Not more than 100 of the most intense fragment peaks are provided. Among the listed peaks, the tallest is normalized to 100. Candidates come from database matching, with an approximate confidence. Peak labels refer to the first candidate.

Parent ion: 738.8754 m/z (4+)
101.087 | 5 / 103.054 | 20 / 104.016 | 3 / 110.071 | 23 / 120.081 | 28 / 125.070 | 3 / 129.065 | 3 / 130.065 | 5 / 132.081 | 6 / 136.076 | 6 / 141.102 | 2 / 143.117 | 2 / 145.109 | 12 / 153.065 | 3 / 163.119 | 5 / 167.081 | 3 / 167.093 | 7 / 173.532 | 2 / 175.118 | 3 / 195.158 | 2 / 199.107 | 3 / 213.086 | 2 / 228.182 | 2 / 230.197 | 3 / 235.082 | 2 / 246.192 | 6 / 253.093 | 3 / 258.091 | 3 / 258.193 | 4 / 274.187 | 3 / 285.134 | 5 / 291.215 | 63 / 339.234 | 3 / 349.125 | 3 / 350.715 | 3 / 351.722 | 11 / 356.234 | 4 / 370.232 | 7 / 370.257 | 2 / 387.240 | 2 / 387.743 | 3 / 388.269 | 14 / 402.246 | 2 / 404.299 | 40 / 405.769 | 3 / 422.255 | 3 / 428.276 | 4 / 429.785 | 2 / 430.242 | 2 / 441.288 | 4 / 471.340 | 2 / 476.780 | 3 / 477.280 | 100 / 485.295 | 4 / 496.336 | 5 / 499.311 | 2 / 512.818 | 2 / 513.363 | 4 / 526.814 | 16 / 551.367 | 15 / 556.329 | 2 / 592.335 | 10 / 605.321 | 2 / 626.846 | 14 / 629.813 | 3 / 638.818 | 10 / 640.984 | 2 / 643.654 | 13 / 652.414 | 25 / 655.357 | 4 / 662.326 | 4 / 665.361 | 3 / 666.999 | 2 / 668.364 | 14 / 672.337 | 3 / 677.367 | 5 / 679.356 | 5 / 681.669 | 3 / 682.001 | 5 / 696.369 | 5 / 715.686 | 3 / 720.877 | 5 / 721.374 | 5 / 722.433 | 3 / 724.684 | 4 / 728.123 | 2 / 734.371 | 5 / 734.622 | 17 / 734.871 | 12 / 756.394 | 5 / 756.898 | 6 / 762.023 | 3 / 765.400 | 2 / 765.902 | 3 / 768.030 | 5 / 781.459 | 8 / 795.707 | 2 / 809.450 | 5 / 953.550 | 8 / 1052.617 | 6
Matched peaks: 110.071 immonium H; 120.081 immonium F; 145.109 whole tag; 230.197 a1; 253.093 internal HD; 258.193 b1; 274.187 y1-NH3; 285.134 internal FH; 291.215 y1; 370.232 b5²⁺; 404.299 y2; 477.280 b7²⁺; 496.336 b3-NH3; 513.363 b3; 526.814 b8²⁺; 551.367 y3; 592.335 b9²⁺; 629.813 y9-H2O²⁺; 638.818 y9²⁺; 643.654 b15³⁺; 652.414 y4; 679.356 b10²⁺; 681.669 b16³⁺; 682.001 b16³⁺ 13C; 720.877 b11-H2O²⁺; 721.374 b11-NH3²⁺; 722.433 b5-NH3; 724.684 b17³⁺; 734.371 p-H2O⁴⁺; 734.622 p-NH3⁴⁺; 734.871 p-NH3⁴⁺ 13C; 756.394 b12-H2O²⁺; 756.898 b12-H2O²⁺ 13C; 765.400 b12²⁺; 765.902 b12²⁺ 13C; 781.459 y5; 953.550 b7; 1052.617 b8
Matches:
  [iTRAQ4plex]-LVRPEVDVMC[Propionamide]TAFHDNEETFLK[iTRAQ4plex] 90%
Modified residues: an iTRAQ 4-plex tag on the N-terminus, propionamide on C10 and an iTRAQ 4-plex tag on K22
Error: -1.4 ppm
Bond coverage: 16 of 21
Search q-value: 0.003
Protein match: Albumin (ALB, P02768)
Position in protein: 139-160
Order not shown by the fragments: V2-R3, P4-E5, V6-D7, T11-A12, H14-D15

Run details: Organism: Homo sapiens. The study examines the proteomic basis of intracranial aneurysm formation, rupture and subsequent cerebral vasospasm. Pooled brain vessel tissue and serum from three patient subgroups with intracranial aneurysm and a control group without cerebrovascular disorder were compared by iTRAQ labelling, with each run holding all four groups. Sample conditions: material: brain vessel tissue; groups in itraq mix: control and three intracranial aneurysm subgroups (pooled). Enzyme: trypsin. Instrument used: LTQ Orbitrap. Fragmentation used: HCD.